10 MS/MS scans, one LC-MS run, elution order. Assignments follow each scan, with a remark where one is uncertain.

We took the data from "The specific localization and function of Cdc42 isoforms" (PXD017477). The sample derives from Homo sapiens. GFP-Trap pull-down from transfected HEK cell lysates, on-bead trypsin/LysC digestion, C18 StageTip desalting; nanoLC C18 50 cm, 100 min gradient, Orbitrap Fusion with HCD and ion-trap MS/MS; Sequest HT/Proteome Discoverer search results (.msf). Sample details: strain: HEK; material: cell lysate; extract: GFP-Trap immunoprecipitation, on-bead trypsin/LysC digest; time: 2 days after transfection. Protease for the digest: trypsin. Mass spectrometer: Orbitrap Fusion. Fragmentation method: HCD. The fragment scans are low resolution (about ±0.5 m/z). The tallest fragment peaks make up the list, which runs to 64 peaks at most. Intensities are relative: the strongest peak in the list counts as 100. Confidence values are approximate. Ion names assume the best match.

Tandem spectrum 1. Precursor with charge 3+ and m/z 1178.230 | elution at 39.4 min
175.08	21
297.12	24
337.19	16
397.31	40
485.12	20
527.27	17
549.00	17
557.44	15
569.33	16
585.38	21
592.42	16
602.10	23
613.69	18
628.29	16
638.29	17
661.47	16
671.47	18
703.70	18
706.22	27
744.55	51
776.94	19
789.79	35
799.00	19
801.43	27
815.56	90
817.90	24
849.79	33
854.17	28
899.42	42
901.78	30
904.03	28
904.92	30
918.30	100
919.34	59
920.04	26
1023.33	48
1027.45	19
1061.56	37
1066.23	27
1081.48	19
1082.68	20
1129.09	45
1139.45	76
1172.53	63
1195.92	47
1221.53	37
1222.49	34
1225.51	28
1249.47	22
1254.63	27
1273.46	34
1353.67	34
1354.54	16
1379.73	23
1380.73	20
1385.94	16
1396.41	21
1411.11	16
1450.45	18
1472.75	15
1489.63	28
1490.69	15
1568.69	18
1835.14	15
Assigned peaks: y5²⁺ (337.19), y3 (397.31), b10²⁺ (549.00), a5 (557.44), b5 (585.38), b11²⁺ (613.69), b13²⁺ (706.22), y6 (744.55), b15²⁺ (789.79), b7 (801.43), y15²⁺ (849.79), b16²⁺ (854.17), b17²⁺ (918.30), y9-H2O (1027.45), y19²⁺ (1061.56), b20²⁺ (1066.23), b11 (1225.51), y11 (1273.46), b12 (1353.67), b12 isotope (1354.54), b26-H2O²⁺ (1385.94), y13 (1472.75), b14-H2O (1489.63), b14-H2O isotope (1490.69), b29²⁺ (1568.69), b17 (1835.14)
Peptide call: LRTVDTDSHAEQGPAQQPQAQVEDADAFEHIK as its M+1 isotope
Match probability: 0.80

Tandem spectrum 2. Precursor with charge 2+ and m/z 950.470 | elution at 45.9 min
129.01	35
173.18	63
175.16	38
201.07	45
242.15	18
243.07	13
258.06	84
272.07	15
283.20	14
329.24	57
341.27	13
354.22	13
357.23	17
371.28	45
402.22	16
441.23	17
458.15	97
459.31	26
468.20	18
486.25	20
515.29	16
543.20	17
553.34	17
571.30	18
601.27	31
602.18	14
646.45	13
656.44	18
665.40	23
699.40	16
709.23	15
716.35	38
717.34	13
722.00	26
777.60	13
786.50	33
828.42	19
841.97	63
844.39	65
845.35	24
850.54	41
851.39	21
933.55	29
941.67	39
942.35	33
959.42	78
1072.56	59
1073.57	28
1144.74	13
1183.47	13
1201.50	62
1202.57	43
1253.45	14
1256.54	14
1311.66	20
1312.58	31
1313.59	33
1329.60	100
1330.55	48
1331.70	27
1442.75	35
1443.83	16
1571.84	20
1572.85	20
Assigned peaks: a2 (173.18), y1 (175.16), b2 (201.07), b3 (329.24), y3 (357.23), b4-NH3 (441.23), b4 (458.15), b4 isotope (459.31), y4-H2O (468.20), y4 (486.25), a5 (543.20), b5-H2O (553.34), b5 (571.30), y5 (601.27), y5 isotope (602.18), y11-H2O²⁺ (656.44), y11²⁺ (665.40), b6 (699.40), y6 (716.35), y6 isotope (717.34), y12²⁺ (722.00), y13-H2O²⁺ (777.60), y13²⁺ (786.50), b7 (828.42), y7 (844.39), y7 isotope (845.35), y14²⁺ (850.54), precursor-H2O²⁺ (941.67), y8 (959.42), y9 (1072.56), y9 isotope (1073.57), y10-H2O (1183.47), y10 (1201.50), y10 isotope (1202.57), y11-H2O (1311.66), y11-NH3 (1312.58), y11 (1329.60), y11 isotope (1330.55), y12 (1442.75), y12 isotope (1443.83), y13 (1571.84), y13 isotope (1572.85)
Peptide call: SIQEIQELDKDDES(-18.01)LR
Match probability: 0.70
Alternatives: SIQEIQELDKDDE(-18.01)SLR (0.15)
The peaks do not settle the modification site.
Source protein: Rho GDP-dissociation inhibitor 1 (ARHGDIA, P52565)

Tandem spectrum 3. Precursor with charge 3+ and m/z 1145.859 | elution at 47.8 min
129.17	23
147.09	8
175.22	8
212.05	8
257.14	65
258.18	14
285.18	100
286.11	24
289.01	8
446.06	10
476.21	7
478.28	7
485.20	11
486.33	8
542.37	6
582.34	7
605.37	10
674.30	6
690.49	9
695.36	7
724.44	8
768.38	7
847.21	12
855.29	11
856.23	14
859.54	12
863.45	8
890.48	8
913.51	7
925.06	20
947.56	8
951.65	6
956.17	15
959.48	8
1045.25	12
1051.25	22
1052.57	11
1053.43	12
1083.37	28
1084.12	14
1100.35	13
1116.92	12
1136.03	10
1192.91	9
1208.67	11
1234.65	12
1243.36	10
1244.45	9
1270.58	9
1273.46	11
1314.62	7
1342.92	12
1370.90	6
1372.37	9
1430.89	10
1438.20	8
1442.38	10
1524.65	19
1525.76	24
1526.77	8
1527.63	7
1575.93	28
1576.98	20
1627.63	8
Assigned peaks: y1-H2O (129.17), y1 (147.09), a2 (257.14), b2 (285.18), y4 (476.21), b5 (582.34), y20³⁺ (695.36), b16²⁺ (863.45), b18²⁺ (956.17), y30³⁺ (1051.25), b9 (1052.57), y11 (1243.36), y11 isotope (1244.45), y24²⁺ (1273.46), y12 (1314.62), y14 (1524.65), a14 (1525.76), y30²⁺ (1575.93)
Peptide call: HFPEAGIHYPDSTTGDGKPLATDYNGNCSLEK as its M+1 isotope
Match probability: 0.80

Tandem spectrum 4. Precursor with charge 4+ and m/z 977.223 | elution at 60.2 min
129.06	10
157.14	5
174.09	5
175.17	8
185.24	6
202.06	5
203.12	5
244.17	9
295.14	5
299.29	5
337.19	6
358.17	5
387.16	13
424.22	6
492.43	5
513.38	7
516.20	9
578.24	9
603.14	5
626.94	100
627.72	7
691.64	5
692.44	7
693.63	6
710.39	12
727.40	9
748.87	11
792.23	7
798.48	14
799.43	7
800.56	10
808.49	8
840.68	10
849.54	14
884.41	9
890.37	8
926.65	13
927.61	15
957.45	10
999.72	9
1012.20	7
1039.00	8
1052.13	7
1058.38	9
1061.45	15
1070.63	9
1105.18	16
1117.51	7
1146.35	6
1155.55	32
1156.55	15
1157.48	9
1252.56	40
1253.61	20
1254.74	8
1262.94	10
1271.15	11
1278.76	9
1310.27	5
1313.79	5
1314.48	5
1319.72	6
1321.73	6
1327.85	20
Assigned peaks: y1-H2O (157.14), a2 (174.09), y1 (175.17), b2 (202.06), b3 (299.29), y10²⁺ (578.24), y11²⁺ (626.94), b7-H3PO4 or y6-NH3 (710.39), y6 (727.40), y13²⁺ (748.87), y7 (798.48), y7 isotope (799.43), b15-H3PO4²⁺ (800.56), b7 or y23³⁺ (808.49), y16²⁺ (884.41), b17²⁺ (926.65), y8 (927.61), y9 (1058.38), y21²⁺ (1105.18), y10 (1155.55), y10 isotope (1156.55), y11 (1252.56), y11 isotope (1253.61), b24²⁺ (1262.94), b25-H3PO4²⁺ (1278.76), b25²⁺ (1327.85)
Peptide call: NSPVTKT(+79.97)PPRDLPTIPGVTSPSSDEPPMEASQSHLR
Match probability: 0.65
Alternatives: NSPVT(+79.97)KTPPRDLPTIPGVTSPSSDEPPMEASQSHLR (0.20); NS(+79.97)PVTKTPPRDLPTIPGVTSPSSDEPPMEASQSHLR (0.05)
The peaks do not settle the modification site.
Source protein: Eukaryotic translation initiation factor 4E-binding protein 1 (EIF4EBP1, Q13541)

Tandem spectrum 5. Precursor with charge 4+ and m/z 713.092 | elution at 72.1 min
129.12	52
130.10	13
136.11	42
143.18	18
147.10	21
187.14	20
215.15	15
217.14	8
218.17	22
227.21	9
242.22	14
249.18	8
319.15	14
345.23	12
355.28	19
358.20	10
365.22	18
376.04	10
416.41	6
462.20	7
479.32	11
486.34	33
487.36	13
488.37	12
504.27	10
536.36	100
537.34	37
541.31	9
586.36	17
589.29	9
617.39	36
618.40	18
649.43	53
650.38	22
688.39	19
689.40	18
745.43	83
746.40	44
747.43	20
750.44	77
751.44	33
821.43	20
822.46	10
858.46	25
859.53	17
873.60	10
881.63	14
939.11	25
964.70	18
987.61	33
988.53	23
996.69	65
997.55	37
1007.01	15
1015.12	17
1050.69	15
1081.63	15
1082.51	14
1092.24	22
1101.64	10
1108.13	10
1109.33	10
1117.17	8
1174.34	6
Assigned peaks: none made
Peptide call: no confident match

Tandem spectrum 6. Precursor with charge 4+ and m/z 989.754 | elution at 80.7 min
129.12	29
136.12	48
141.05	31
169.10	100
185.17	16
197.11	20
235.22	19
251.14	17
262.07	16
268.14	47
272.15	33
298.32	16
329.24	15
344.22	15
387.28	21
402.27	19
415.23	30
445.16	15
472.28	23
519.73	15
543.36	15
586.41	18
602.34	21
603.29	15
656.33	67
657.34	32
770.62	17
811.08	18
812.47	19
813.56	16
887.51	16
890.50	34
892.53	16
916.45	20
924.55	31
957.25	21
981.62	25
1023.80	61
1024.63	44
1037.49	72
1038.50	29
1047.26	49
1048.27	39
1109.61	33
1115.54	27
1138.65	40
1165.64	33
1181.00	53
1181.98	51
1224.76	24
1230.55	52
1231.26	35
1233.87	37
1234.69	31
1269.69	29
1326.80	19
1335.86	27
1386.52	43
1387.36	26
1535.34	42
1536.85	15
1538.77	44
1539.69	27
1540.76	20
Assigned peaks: immonium Y (136.12), a2 (141.05), b2 (169.10), b3-NH3 (251.14), y2 (262.07), b3 (268.14), a4 (387.28), b4 (415.23), y4-NH3 (445.16), b5 (472.28), y10²⁺ (519.73), b6 (543.36), a7 (602.34), y6 (656.33), y6 isotope (657.34), y8 (812.47), b9 (887.51), y26³⁺ (924.55), b20-H2O²⁺ (957.25), y29³⁺ (1023.80), y10 (1037.49), y10 isotope (1038.50), y30³⁺ (1047.26), y11 (1165.64), y23-H2O²⁺ (1224.76), y23²⁺ (1233.87), y26²⁺ (1386.52), y14 (1538.77), y14 isotope (1539.69)
Peptide call: APVFGASWAPLSPHASGSLPSVYHPYIQPQGVPPAESR as its M+1 isotope
Match probability: 0.80
Alternatives: APVFGASWAPLSPHASGSLPSVYHPYIQPQ(+0.98)GVPPAESR (0.05)
Source protein: Homeobox protein Hox-B9 (HOXB9, P17482)

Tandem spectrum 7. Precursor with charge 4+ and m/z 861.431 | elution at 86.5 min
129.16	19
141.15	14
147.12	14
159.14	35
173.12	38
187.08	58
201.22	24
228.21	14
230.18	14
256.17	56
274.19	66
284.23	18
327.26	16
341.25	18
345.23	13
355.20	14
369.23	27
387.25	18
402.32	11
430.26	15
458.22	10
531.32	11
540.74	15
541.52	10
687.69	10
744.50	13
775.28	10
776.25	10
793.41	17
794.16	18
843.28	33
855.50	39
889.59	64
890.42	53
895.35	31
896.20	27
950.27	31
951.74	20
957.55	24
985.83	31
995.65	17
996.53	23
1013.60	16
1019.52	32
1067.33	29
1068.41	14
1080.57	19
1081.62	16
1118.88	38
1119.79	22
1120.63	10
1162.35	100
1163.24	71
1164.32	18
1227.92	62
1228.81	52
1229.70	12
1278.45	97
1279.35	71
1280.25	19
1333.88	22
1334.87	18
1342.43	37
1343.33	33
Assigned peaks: y1-H2O (129.16), y1 (147.12), a2 (159.14), b2 (187.08), y2-NH3 (201.22), b3-H2O (256.17), b3 (274.19), b4-H2O (369.23), b4 (387.25), y4 (402.32), a5 (430.26), b5 (458.22), y5 (531.32), y14²⁺ (744.50), y15²⁺ (794.16), y16²⁺ (843.28), y9 (855.50), y18²⁺ (950.27), y27³⁺ (957.55), y19²⁺ (985.83), y29³⁺ (1019.52), y21²⁺ (1118.88), y22²⁺ (1162.35), y23²⁺ (1227.92), y24²⁺ (1278.45)
Peptide call: GESLADSVQTMSCYADVVVLRHPQ[+0.9840]PGAVELAAK
Match probability: 0.25
Alternatives: GESLADSVQTMSCYADVVVLR[+0.9840]HPQPGAVELAAK (0.05)
The peaks do not settle the modification site.

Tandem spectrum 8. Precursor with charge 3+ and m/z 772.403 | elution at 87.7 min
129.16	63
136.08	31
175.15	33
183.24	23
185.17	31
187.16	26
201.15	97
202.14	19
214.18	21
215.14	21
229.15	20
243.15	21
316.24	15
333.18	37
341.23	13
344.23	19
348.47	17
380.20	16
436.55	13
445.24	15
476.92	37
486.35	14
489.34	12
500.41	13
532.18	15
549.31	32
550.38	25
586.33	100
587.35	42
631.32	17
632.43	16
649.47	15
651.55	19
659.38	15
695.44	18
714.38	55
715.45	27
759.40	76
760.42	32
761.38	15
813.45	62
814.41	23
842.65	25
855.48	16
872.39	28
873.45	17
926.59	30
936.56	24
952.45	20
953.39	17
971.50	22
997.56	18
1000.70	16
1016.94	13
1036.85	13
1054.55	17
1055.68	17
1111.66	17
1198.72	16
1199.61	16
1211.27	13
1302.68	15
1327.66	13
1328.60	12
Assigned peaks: none made
Peptide call: unassigned

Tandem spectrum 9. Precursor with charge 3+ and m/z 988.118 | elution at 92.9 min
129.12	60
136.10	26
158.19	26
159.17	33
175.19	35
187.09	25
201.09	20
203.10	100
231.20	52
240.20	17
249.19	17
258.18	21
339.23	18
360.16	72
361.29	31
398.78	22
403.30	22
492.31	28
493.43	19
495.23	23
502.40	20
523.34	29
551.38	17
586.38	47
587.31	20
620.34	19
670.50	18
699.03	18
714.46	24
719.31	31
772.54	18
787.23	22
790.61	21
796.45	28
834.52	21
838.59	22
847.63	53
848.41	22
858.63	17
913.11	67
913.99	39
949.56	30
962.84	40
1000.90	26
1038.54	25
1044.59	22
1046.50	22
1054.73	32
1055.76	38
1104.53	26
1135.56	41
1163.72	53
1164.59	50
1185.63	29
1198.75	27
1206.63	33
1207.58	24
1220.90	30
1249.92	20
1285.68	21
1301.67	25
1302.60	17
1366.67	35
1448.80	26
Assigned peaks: immonium Y (136.10), y1-NH3 (158.19), immonium W (159.17), y1 (175.19), a2 (203.10), b2 (231.20), y2-H2O (258.18), b3 (360.16), y4 (492.31), a4 (495.23), b4 (523.34), y5 (620.34), y6 or b6-H2O (719.31), y7 (834.52), y16-H2O²⁺ (838.59), y16²⁺ (847.63), y17²⁺ (913.11), y8 (949.56), y18²⁺ (962.84), b8 (1038.54), y9-H2O or y19-H2O²⁺ (1046.50), y19²⁺ (1055.76), y10 (1135.56), y21²⁺ (1163.72), y11 (1206.63), y11 isotope (1207.58), y23²⁺ (1301.67), y13 (1448.80)
Peptide call: MVEYLTDWVMGTSNQAADDDVKCLTR as its M+1 isotope
Match probability: 0.75
Alternatives: MVEYLTDWVMGTSNQ[+0.9840]AADDDVKCLTR (0.05); MVEYLTDWVMGTSN[+0.9840]QAADDDVKCLTR (0.05)
Source protein: Neurofibromin (NF1, P21359)

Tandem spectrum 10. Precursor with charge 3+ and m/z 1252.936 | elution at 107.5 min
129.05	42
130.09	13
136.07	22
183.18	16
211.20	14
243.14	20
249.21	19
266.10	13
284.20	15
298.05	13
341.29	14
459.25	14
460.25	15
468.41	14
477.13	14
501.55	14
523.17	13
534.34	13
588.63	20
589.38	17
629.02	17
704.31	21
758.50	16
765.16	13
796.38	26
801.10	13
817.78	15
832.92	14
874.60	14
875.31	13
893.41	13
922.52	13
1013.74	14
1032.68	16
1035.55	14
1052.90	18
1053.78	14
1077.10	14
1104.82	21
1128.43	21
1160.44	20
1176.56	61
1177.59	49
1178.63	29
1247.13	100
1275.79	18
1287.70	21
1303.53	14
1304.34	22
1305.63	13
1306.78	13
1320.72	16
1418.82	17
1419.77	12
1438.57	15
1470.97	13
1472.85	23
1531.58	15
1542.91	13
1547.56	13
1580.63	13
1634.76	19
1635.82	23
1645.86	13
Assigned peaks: y1-H2O (129.05), b2 (266.10), y5 (523.17), y7 (765.16), y16²⁺ (874.60), b16²⁺ or y8-H2O (875.31), y8 (893.41), y19²⁺ or b19-H2O²⁺ (1052.90), y20²⁺ (1104.82), y11 (1176.56), y11 isotope (1177.59), precursor-H2O³⁺ (1247.13), y12-H2O (1287.70), b12-H2O or y24²⁺ (1303.53), y12 (1305.63), y12 isotope (1306.78), y13 (1418.82), y13 isotope (1419.77), b14-H2O (1531.58), y15 (1634.76)
Peptide call: QHN[+0.9840]GNLEEIDGLLDCPIFLTDLEPGEKLESMSAK
Match probability: 0.55
Alternatives: QHNGNLEEIDGLLDCPIFLTDLEPGEKLESMSAK as its M+1 isotope (0.20); QHNGN[+0.9840]LEEIDGLLDCPIFLTDLEPGEKLESMSAK (0.15)
A deamidated peptide is hard to tell from a heavier isotope of the unmodified one.
Source protein: Fanconi anemia group D2 protein (FANCD2, Q9BXW9)